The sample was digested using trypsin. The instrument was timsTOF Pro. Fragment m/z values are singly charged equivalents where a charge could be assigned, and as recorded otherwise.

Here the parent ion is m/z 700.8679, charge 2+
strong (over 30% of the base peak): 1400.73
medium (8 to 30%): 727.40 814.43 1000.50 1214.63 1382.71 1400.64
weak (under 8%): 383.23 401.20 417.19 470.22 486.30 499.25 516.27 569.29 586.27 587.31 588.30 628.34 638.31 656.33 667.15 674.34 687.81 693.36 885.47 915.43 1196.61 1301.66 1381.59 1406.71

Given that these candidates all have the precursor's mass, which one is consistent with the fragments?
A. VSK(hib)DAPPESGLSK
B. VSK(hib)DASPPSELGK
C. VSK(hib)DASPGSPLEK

Option C.

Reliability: 90%
Explained peaks: 383.23 (b_3-H2O), 486.30 (y_4), 516.27 (b_4), 569.29 (b_5-H2O), 587.31 (b_5), 656.33 (b_6-H2O), 674.34 (b_6), 727.40 (y_7), 814.43 (y_8), 885.47 (y_9), 915.43 (b_9), 1000.50 (y_10), 1196.61 (y_11-H2O), 1214.63 (y_11), 1301.66 (y_12), 1400.73 (precursor)